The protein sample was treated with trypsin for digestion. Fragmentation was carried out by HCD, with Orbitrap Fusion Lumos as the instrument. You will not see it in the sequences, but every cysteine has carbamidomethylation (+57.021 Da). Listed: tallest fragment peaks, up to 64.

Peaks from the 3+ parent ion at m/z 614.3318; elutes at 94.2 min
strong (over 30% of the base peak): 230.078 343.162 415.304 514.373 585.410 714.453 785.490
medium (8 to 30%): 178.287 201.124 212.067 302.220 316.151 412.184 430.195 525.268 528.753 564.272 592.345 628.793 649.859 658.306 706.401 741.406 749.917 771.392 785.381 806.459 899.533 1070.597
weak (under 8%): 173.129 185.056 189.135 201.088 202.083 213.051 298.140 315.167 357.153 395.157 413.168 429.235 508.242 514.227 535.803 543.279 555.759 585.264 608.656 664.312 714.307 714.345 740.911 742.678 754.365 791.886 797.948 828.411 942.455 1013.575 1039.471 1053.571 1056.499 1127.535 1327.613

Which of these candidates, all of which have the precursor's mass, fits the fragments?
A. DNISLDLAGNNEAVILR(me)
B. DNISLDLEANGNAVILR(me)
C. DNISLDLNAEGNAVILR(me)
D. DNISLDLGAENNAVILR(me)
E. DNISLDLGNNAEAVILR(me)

(E)

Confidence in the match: 90%
Peak annotations:
  173.129 int. IS-28
  189.135 y1
  201.088 int. AE
  201.124 int. IS
  202.083 a2
  212.067 b2-18
  213.051 b2-17
  230.078 b2
  298.140 int. SLD-18
  302.220 y2
  315.167 a3
  316.151 int. SLD
  343.162 b3
  357.153 int. GNNA
  412.184 b4-18
  413.168 b4-17
  415.304 y3
  429.235 int. ISLD
  430.195 b4
  514.373 y4
  525.268 b5-18
  535.803 y10^2
  543.279 b5
  585.410 y5
  592.345 y11^2
  608.656 precursor-17^3
  649.859 y12^2
  658.306 b6
  706.401 y13^2
  714.453 y6
  740.911 y14-18^2
  741.406 y14-17^2
  749.917 y14^2
  754.365 b7-17
  771.392 b7
  785.490 y7
  797.948 y15-17^2
  806.459 y15^2
  828.411 b8
  899.533 y8
  942.455 b9
  1013.575 y9
  1039.471 b10-17
  1053.571 y10-17
  1056.499 b10
  1070.597 y10
  1127.535 b11
  1327.613 b13